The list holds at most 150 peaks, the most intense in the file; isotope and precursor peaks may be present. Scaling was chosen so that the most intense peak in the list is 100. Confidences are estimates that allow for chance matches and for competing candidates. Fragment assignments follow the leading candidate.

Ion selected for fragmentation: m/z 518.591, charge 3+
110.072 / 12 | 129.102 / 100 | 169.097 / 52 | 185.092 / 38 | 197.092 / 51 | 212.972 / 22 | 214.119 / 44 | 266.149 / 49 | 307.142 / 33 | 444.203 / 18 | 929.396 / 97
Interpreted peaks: [(307.142, "y2"), (444.203, "y3"), (929.396, "y7"), (214.119, "b2"), (129.102, "y1-H2O"), (197.092, "b2-NH3"), (185.092, "PS internal"), (110.072, "imm H")]
Shortlist:
* VNPSVKPIC[Carbamidomethyl]DHC[Carbamidomethyl]K (90%)
Modifications: carbamidomethylation on C9 and carbamidomethylation on C12 | Formula: C65H108N20O20S2 | Intensity explained: 76% | Order taken from the database: V1-N2, P3-K6, P7-D10, C12-K13

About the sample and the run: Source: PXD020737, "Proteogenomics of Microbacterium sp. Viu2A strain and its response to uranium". Species of origin: Microbacterium sp. The sample: strain: Viu2A. Proteins were proteolysed with trypsin. Run on Q Exactive HF.